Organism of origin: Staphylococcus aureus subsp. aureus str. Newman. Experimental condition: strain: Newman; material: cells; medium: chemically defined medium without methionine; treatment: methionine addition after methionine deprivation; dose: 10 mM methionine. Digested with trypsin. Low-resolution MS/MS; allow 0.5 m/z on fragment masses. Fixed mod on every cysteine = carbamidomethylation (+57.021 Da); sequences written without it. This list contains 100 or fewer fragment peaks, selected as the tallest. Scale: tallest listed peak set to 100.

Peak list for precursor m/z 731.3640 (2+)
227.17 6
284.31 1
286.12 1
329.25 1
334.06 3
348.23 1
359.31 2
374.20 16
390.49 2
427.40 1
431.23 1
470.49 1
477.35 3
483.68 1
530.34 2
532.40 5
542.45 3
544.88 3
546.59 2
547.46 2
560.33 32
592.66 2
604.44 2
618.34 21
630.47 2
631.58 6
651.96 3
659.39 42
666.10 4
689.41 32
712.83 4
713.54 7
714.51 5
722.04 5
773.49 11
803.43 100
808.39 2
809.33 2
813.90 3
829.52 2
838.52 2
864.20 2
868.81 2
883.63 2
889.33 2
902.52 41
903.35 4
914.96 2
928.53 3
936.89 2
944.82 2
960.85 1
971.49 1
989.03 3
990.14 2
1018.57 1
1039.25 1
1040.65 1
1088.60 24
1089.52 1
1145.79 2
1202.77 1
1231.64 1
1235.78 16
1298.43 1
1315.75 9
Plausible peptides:
- (+26)-SLFWVNPDCGLK | 0.90
Mass error: +0.8 ppm
Intensity explained: 80%
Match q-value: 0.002
Protein: 5-methyltetrahydropteroyltriglutamate--homocysteine methyltransferase (metE, A6QE38)
Location: 707-718
Precursor neutral mass: 1460.713 Da
Stretches of unproven order: S1-L2, P7-D8, C9-L11
Peak annotations:
- b2, 227.17
- b3, 374.20
- y4, 477.35
- a4, 532.40
- b4-18, 542.45
- y9(2+), 544.88
- b4, 560.33
- y10(2+), 618.34
- a5, 631.58
- b5, 659.39
- y11-18(2+), 666.10
- y6, 689.41
- b6, 773.49
- y7, 803.43
- y8, 902.52
- y8 iso1, 903.35
- y9, 1088.60
- y9 iso1, 1089.52
- y10, 1235.78
- b11, 1315.75